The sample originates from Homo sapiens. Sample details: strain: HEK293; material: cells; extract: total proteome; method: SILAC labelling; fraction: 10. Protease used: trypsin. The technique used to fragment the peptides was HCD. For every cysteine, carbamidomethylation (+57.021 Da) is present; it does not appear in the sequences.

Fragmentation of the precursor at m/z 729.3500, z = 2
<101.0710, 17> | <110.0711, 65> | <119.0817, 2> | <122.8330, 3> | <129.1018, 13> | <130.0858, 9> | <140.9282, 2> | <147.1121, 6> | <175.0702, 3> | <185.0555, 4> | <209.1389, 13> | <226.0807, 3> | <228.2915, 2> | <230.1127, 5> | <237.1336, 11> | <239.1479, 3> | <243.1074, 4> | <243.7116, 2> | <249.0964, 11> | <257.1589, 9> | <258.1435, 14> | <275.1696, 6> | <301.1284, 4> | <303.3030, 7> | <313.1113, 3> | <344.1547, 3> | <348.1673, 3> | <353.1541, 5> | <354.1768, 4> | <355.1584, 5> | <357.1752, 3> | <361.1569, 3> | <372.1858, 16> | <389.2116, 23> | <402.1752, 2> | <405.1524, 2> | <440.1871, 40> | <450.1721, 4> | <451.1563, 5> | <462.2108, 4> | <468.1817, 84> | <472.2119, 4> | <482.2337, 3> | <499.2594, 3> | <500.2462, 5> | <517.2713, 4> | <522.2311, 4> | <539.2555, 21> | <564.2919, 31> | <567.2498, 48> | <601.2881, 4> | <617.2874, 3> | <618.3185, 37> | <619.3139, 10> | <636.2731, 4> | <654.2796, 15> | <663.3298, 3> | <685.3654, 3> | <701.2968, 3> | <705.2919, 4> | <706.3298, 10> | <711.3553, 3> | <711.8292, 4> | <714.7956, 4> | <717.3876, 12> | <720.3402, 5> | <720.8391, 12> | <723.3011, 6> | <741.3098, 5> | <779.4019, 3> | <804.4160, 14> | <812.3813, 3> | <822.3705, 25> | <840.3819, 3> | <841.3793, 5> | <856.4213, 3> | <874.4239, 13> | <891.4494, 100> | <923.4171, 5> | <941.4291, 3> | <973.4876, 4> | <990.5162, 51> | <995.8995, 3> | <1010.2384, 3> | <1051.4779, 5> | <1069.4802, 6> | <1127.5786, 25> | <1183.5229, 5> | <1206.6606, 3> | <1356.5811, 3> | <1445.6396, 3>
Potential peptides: {"DSQHVSSVTQNQK": 0.99}
Elemental formula: C58H96N20O24
Monoisotopic mass: 1456.6906 Da
Mass error: -3.6 ppm
Matched intensity: 87%
Bond coverage: 10 of 12
Protein: AF4/FMR2 family member 1 (AFF1, P51825)
Taxon: Homo sapiens
Observed mass: 1456.685 Da
Order not shown by the fragments: D1-Q3
Ions assigned:
891.4494,y8
468.1817,b4
110.0711,immonium H
990.5162,y9
567.2498,b5
440.1871,a4
618.3185,y5
564.2919,y10++
1127.5786,y10
822.3705,b8-H2O
389.2116,y3
539.2555,a5
101.0710,immonium Q
372.1858,y3-NH3
654.2796,b6
258.1435,y2-NH3
804.4160,y7
874.4239,y8-NH3
129.1018,y1-H2O
209.1389,int. HV-CO
717.3876,y6
720.8391,prec-NH3++
237.1336,int. HV
619.3139,y11-H2O++
257.1589,y2-H2O
130.0858,y1-NH3
147.1121,y1
275.1696,y2
723.3011,b7-H2O
1069.4802,b10
1183.5229,b11
1051.4779,b10-H2O
720.3402,prec-H2O++
741.3098,b7
230.1127,int. TQ
451.1563,b4-NH3
353.1541,int. SQH
500.2462,y4-NH3
923.4171,b9-H2O
517.2713,y4
185.0555,b2-H2O
462.2108,b9-H2O++
243.1074,int. QN
450.1721,b4-H2O
472.2119,int. TQNQ
601.2881,y5-NH3
973.4876,y9-NH3
636.2731,b6-H2O
344.1547,int. TQN
812.3813,a8
313.1113,b3-H2O
499.2594,y4-H2O
941.4291,b9
663.3298,y12-NH3++
175.0702,a2
840.3819,b8